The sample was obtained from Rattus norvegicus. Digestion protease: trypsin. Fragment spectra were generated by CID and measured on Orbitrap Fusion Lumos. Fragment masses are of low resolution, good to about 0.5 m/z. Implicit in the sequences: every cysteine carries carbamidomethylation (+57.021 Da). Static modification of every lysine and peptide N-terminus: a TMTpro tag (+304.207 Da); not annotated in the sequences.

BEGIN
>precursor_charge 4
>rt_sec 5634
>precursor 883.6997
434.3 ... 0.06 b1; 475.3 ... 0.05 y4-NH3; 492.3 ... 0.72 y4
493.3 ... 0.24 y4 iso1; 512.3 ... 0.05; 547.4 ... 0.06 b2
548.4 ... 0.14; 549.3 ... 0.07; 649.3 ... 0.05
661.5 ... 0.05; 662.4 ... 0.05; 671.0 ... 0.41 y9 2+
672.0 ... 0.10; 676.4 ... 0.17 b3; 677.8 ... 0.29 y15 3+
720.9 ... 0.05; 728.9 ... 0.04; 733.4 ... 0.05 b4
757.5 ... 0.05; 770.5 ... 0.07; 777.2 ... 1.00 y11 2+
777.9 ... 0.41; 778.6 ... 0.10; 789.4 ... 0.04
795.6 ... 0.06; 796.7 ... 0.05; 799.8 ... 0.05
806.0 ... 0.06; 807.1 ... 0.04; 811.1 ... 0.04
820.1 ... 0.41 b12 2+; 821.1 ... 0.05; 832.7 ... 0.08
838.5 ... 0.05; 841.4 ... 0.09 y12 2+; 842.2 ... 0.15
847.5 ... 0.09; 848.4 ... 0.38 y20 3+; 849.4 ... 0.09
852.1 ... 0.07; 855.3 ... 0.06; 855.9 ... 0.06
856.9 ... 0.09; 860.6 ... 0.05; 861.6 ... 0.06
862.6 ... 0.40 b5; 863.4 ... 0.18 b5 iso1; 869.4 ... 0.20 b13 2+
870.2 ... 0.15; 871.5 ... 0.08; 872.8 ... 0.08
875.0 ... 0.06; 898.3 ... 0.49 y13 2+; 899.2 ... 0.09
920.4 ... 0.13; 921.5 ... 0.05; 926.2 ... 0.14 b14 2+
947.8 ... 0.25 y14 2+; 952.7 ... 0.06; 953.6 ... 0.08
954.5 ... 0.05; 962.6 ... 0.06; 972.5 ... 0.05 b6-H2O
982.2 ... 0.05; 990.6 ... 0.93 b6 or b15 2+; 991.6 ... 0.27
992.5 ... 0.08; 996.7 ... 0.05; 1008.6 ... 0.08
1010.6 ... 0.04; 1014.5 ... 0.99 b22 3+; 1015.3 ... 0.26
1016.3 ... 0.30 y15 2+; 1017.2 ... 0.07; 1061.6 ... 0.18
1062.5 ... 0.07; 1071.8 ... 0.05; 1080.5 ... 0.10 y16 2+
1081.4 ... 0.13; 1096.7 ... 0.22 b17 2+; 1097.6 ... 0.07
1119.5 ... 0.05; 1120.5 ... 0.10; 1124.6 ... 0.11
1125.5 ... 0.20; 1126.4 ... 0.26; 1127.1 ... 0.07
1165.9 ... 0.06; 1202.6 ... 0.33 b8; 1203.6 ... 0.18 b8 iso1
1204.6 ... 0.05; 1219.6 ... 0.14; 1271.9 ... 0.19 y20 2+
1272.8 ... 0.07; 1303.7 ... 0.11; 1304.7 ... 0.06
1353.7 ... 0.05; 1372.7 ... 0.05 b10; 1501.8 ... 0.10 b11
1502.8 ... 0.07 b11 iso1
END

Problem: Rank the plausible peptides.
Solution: ELEGEQPDGLEHVLEPDTEKADGPYR
P(correct): 99%
Runners-up: n/a

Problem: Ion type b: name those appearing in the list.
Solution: b1, b2, b3, b4, b5, b8, b10, b11, b12, b13, b14, b17 and b22.